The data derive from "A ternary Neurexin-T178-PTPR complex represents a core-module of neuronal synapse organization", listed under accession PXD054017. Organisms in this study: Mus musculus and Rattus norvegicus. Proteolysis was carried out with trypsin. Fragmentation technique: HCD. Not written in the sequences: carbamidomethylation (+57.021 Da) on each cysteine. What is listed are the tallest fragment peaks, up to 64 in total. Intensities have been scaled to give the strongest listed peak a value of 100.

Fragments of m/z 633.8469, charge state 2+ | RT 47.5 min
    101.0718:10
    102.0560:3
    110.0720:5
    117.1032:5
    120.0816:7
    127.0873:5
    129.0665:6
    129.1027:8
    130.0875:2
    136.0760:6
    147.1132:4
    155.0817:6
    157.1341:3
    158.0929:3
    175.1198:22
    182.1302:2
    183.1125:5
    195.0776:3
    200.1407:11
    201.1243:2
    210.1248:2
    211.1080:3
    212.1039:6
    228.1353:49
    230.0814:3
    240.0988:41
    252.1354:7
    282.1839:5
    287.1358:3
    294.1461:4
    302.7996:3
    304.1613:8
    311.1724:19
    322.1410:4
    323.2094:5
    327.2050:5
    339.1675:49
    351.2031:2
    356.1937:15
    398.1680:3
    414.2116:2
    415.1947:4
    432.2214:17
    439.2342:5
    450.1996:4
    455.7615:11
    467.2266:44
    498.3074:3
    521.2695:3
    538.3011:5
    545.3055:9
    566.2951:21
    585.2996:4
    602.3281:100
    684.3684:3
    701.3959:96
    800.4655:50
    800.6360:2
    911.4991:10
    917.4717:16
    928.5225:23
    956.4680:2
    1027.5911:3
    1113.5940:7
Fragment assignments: 175.1198 -> y1 +R; 304.1613 -> y2 +E; 432.2214 -> y3 +Q; 545.3055 -> y4 +L; 602.3281 -> y5 +G; 701.3959 -> y6 +V; 351.2031 -> y6^2+; 800.4655 -> y7 +V; 928.5225 -> y8 +Q; 1027.5911 -> y9 +V; 240.0988 -> b2 +[Gln->pyro-Glu]-QQ; 339.1675 -> b3 +V; 467.2266 -> b4 +Q; 566.2951 -> b5 +V; 158.0929 -> y1-17; 287.1358 -> y2-17; 414.2116 -> y3-18; 415.1947 -> y3-17; 585.2996 -> y5-17; 684.3684 -> y6-17; 911.4991 -> y8-17; 455.7615 -> y8-18^2+; 322.1410 -> b3-17; 450.1996 -> b4-17; 212.1039 -> a2; 311.1724 -> a3; 439.2342 -> a4; 538.3011 -> a5; 200.1407 -> int. QV-28; 228.1353 -> int. QV; 327.2050 -> int. VQV; 356.1937 -> int. QVQ; 101.0718 -> imm. Q; 102.0560 -> imm. E
Candidate peptides:
  [Gln->pyro-Glu]-QQVQVVGLQER 99%
Modifications: cyclisation to pyroglutamate on the N-terminus
Monoisotopic mass: 1265.6728 Da
Precursor error: +5.1 ppm
Cleavages seen: 9 of 10
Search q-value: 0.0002
Residues the ladder does not order: Q1-Q2